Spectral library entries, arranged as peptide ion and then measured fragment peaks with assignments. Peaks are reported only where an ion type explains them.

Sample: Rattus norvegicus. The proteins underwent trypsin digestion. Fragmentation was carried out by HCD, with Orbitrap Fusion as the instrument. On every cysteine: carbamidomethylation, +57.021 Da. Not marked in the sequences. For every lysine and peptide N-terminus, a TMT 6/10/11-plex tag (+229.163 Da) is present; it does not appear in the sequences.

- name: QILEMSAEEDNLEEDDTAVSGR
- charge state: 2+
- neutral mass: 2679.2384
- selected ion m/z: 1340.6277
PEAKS
145.0968 3 [internal TA-CO]
158.0923 10 [y1-NH3]
173.0919 5 [internal TA]
175.1189 11 [y1]
215.1138 3 [y2-NH3]
215.1395 3 [internal LE-CO]
230.0770 2 [internal DN]
230.1702 47 [tag ion]
232.1403 6 [y2]
241.0817 5 [internal EE-H2O]
243.1338 4 [internal LE]
259.0923 4 [internal EE]
270.1086 6 [internal SAE-H2O]
288.1189 4 [internal SAE]
302.1462 10 [y3-NH3]
314.0984 2 [internal DDT-H2O]
319.1726 8 [y3]
330.2341 39 [a1]
332.1094 2 [internal DDT]
358.2294 100 [b1]
359.1207 3 [internal EDN]
418.2409 4 [y4]
443.3187 17 [a2]
471.3134 36 [b2]
489.2782 7 [y5]
556.4026 4 [a3]
572.3159 4 [y6-H2O]
584.3979 22 [b3]
590.3261 38 [y6]
685.4457 4 [a4]
705.3531 18 [y7]
713.4403 30 [b4]
820.3813 3 [y8]
844.4804 9 [b5]
913.5040 3 [b6-H2O]
931.5137 7 [b6]
949.4218 2 [y9]
1288.5697 2 [y12-NH3]
1305.5942 4 [y12]
1306.5967 5 [y12 13C]
P(correct): 0.99